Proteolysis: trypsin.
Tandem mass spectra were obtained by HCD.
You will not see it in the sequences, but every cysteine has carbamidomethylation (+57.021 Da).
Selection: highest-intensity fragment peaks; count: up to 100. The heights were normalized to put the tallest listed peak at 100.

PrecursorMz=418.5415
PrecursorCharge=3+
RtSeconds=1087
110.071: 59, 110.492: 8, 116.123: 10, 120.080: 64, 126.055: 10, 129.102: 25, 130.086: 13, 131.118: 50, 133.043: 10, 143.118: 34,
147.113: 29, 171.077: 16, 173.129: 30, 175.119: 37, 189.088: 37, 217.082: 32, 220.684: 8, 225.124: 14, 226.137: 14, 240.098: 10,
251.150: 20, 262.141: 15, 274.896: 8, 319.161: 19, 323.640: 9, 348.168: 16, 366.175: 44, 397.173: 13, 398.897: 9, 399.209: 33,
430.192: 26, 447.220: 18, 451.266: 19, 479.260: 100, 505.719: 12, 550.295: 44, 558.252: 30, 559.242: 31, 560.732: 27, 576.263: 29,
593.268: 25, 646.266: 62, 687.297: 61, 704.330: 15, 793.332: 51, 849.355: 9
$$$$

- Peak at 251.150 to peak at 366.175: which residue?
  Peak-to-peak difference 115.025; matches aspartate (D), residue mass 115.027.

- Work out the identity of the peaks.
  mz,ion
110.07,immonium H
129.10,y1-H2O
130.09,y1-NH3
147.11,y1
251.15,b2
262.14,y2
319.16,y3
348.17,b3-H2O
366.18,b3
430.19,y4-NH3
447.22,y4
451.27,a4
479.26,b4
550.30,b5
558.25,y5-H2O
559.24,y5-NH3
576.26,y5
687.30,y6-NH3
704.33,y6

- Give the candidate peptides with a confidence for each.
  HLDIAQEQGDK
Confidence: 99%
Alternative assignments: n/a

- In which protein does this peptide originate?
  G-protein-signaling modulator 1 (Gpsm1, Q6IR34, Mus musculus), residues 132 to 142.